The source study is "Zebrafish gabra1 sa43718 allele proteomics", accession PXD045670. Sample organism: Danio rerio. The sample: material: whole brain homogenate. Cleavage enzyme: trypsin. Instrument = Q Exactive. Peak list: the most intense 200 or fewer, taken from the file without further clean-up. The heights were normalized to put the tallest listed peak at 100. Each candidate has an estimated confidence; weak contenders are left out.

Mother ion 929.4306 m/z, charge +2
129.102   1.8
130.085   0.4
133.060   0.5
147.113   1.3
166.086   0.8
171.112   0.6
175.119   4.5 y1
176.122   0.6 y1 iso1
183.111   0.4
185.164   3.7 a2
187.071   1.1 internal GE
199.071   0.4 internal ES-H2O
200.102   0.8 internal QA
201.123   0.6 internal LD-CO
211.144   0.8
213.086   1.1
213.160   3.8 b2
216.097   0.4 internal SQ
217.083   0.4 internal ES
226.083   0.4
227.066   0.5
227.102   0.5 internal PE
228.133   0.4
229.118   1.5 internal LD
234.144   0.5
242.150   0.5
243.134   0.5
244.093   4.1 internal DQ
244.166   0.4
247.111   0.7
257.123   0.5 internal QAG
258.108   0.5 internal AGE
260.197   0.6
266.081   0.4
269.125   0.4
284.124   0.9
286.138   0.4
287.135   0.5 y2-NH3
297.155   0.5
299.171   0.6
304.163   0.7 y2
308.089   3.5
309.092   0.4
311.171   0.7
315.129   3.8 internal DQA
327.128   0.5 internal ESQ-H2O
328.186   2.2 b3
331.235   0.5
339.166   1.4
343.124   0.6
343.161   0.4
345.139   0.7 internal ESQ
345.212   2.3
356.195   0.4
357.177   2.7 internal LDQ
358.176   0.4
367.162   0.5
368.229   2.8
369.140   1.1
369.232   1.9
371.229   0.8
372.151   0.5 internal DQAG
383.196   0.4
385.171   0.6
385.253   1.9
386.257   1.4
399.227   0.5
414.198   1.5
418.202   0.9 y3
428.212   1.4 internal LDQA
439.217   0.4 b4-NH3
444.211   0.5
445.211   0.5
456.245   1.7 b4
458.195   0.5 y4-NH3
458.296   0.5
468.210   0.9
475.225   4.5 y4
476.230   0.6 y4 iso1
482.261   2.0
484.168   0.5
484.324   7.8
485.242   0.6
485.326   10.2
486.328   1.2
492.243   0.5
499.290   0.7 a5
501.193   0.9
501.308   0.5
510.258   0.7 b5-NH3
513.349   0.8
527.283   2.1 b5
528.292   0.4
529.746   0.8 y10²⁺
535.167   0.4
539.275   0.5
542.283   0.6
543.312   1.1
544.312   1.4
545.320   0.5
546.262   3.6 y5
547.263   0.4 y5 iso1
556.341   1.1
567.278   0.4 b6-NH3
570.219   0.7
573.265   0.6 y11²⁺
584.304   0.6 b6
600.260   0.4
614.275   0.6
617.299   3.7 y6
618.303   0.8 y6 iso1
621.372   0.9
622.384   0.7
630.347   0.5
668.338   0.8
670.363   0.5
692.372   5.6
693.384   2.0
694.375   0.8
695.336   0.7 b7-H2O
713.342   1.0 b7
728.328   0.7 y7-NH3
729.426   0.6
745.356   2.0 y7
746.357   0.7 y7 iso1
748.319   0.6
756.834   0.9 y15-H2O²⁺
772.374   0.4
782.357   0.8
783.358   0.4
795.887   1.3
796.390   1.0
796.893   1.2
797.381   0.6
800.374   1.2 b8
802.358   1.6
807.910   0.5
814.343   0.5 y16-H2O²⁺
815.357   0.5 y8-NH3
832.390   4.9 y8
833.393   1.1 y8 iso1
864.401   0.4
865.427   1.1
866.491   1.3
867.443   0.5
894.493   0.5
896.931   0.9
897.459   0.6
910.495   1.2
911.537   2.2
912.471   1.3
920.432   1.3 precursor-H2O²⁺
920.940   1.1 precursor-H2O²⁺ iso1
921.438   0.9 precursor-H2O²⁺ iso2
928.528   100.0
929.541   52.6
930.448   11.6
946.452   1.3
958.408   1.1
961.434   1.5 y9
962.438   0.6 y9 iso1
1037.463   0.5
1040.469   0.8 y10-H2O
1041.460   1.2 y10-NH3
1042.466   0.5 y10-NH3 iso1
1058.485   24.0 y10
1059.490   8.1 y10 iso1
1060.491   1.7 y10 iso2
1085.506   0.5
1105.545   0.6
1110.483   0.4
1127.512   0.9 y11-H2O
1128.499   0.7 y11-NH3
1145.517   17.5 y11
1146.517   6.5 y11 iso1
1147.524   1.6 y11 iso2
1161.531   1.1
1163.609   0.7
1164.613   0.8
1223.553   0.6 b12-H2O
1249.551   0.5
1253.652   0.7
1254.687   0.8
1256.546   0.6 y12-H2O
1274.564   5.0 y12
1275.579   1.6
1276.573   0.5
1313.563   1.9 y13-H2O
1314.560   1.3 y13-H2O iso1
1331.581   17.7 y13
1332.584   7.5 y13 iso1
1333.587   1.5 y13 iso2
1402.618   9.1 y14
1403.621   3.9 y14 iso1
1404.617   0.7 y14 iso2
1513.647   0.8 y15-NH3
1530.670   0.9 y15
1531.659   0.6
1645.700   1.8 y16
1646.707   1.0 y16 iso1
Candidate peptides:
  VLDQAGESPESQAAGNER [confident, 99%]
Mods: none
Formula: C74H120N24O32
Theoretical neutral mass: 1856.8500 Da
Intensity explained: 41%
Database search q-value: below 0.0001
Residues whose order the peaks leave open: V1-L2